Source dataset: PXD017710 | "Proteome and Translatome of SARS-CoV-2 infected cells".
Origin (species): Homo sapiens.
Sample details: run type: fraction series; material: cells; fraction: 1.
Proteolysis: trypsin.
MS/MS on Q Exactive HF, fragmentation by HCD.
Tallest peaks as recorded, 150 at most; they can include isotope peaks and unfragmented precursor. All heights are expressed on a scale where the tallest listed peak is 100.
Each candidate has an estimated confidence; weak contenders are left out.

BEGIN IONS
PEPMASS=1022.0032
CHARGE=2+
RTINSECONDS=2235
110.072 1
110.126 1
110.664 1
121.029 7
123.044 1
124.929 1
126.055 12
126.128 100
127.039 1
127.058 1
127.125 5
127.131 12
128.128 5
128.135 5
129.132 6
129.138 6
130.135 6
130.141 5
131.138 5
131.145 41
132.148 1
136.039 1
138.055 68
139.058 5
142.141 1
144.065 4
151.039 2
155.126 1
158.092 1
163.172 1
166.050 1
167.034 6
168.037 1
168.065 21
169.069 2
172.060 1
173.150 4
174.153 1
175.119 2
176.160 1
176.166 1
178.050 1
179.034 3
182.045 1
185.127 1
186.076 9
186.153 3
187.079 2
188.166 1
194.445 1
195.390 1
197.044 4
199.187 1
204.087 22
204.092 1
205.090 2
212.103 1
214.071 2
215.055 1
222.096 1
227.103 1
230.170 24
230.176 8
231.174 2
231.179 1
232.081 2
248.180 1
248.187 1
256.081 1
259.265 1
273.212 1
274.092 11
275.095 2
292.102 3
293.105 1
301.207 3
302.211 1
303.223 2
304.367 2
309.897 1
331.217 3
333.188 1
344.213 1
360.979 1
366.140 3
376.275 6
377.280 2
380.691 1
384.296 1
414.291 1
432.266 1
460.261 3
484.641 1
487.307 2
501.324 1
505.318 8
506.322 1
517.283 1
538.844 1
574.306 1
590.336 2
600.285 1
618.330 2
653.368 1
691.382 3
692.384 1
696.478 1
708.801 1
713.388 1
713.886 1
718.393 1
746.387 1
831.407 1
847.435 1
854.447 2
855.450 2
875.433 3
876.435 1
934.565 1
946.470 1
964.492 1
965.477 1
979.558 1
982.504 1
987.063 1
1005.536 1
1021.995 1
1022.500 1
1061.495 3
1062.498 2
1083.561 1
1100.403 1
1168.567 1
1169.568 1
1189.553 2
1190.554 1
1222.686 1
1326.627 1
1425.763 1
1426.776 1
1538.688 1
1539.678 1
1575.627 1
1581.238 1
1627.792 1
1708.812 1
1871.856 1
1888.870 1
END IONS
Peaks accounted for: 376.28 is y1 +K(tmt) | 505.32 is y2 +E | 691.38 is y4 +AD | 854.45 is y5 +Y | 982.50 is y6 +Q | 1168.57 is y8 +AD | 331.22 is b1 +(tmt)-T | 460.26 is b2 +E | 517.28 is b3 +G | 618.33 is b4 +T | 746.39 is b5 +Q | 875.43 is b6 +E | 946.47 is b7 +A | 1061.50 is b8 +D | 1189.55 is b9 +Q | 1538.69 is b12 +YAD | 487.31 is y2-H2O | 964.49 is y6-H2O | 965.48 is y6-NH3 | 303.22 is a1 | 432.27 is a2 | 590.34 is a4 | 718.39 is a5 | 847.44 is a6 | 1022.00 is precursor 2+ | 230.17 is whole tag | 126.13 is reporter | 127.13 is reporter | 127.13 is reporter | 128.13 is reporter | 128.14 is reporter | 129.13 is reporter | 129.14 is reporter | 130.14 is reporter | 130.14 is reporter | 131.14 is reporter | 131.15 is reporter | 132.15 is reporter M+1 | 231.17 is whole tag M+1 | 377.28 is y1 M+1 | 506.32 is y2 M+1 | 692.38 is y4 M+1 | 855.45 is y5 M+1 | 876.44 is b6 M+1 | 1022.50 is precursor 2+ M+1 | 1062.50 is b8 M+1 | 1169.57 is y8 M+1 | 1190.55 is b9 M+1 | 1539.68 is b12 M+1
Ranked matches:
- (tmt)-TEGTQEADQYADEK(tmt) | 0.99
PTMs: a TMT 6/10/11-plex tag on the N-terminus and a TMT 6/10/11-plex tag on K14; Formula: C80[13C]8H137N19[15N]2O34; Monoisotopic mass: 2041.9846 Da; Backbone bonds with an ion: 12 of 13; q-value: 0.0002; Protein: A-kinase anchor protein 12 (AKAP12, Q02952); Location: 1261-1274; Species: Homo sapiens; Observed mass: 2041.992 Da